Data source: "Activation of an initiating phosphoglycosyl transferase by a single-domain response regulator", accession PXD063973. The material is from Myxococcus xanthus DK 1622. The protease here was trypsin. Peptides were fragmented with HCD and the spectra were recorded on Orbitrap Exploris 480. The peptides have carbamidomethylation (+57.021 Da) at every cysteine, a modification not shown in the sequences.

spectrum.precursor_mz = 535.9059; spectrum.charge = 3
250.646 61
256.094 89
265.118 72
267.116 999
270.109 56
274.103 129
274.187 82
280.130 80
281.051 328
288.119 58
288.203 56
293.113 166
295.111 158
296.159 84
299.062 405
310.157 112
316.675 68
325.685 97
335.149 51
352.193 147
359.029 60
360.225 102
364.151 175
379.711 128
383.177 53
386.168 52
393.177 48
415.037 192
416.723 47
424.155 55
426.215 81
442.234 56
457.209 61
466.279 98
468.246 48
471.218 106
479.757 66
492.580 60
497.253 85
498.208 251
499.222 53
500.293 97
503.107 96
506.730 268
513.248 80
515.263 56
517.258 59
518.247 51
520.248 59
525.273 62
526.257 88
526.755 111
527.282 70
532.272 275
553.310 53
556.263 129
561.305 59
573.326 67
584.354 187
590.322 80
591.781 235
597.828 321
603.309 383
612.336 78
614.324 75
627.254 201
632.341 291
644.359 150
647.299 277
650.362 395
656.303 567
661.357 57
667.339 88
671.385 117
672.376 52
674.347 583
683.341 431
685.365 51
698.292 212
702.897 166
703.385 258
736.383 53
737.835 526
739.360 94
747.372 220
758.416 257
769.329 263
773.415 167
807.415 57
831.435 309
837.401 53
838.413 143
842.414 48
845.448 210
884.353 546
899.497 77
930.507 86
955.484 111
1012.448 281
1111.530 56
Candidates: {"MYEAVKDAAEYCR": "99%"}
Elemental formula: C68H104N18O23S2
Monoisotopic mass: 1604.6963 Da
Precursor error: -0.3 ppm
Matched intensity: 33%
Backbone bonds with an ion: 11 of 12
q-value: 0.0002
Taxon: Myxococcus xanthus
Precursor neutral mass: 1604.696 Da
Peak labels: a2 = 267.116; b2 = 295.111; y2 = 335.149; int. YEA = 364.151; b3 = 424.155; y3 = 498.208; y8²⁺ = 506.730; y9²⁺ = 556.263; y10²⁺ = 591.781; y4 = 627.254; y11-H2O²⁺ = 647.299; y11²⁺ = 656.303; y5 = 698.292; y12²⁺ = 737.835; y6 = 769.329; y7 = 884.353; y8 = 1012.448